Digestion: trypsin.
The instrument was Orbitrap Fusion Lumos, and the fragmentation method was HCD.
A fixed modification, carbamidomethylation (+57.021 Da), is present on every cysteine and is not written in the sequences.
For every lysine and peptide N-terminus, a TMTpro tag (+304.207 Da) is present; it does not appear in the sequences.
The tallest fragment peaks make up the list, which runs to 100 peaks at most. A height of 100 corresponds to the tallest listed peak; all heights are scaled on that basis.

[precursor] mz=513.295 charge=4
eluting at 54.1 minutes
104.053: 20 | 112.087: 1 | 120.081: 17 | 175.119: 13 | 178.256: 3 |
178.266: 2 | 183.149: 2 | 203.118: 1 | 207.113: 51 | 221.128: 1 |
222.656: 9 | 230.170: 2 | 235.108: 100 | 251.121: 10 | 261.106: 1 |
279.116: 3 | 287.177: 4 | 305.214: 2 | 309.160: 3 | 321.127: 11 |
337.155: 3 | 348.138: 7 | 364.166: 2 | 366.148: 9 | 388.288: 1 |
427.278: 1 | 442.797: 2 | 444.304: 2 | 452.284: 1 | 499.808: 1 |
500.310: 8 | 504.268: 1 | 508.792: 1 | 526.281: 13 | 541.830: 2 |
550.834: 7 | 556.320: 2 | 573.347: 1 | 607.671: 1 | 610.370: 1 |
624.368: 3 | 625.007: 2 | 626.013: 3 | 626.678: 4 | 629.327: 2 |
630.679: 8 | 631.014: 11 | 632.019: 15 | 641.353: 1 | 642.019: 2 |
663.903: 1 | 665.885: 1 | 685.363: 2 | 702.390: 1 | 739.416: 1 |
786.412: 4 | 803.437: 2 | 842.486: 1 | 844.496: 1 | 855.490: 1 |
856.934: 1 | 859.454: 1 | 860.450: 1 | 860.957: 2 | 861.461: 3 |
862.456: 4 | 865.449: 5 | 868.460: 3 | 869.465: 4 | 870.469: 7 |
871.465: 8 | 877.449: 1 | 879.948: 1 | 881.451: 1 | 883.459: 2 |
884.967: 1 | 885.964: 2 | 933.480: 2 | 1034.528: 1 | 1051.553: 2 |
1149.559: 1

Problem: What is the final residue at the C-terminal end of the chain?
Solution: R, that is, arginine.

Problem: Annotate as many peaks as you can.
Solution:
y1 +R	175.119
y3 +LR	444.304
y3^2+	222.656
y4 +E	573.347
y4^2+	287.177
y5 +E	702.390
y6 +T	803.437
y8 +TF	1051.553
y8^2+	526.281
b1 +F	452.284
b2^2+ +K	442.797
b3^2+ +D	500.310
b4^2+ +T	550.834
b5^2+ +F	624.368
b7^2+ +TE	739.416
y3-17	427.278
y4-17	556.320
y5-17	685.363
y6-17	786.412
y7-17	933.480
y8-17	1034.528
y9-17	1149.559
b4-18^2+	541.830
b6-18^2+	665.885
p-18^4+	508.792
Imm-R-17	112.087
Imm-F	120.081
tag ion	305.214

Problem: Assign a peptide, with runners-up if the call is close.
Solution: FKDTFTEELRR (prob. 99%)

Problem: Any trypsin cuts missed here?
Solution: 2 found, after K2 and R10.

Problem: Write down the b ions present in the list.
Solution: b1, b2, b3, b4, b5 and b7.

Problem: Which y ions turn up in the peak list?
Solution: y1, y3, y4, y5, y6 and y8.

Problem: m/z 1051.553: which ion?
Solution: At m/z 1051.553: y8, corresponding to the last 8 residues (TFTEELRR), charge 1+.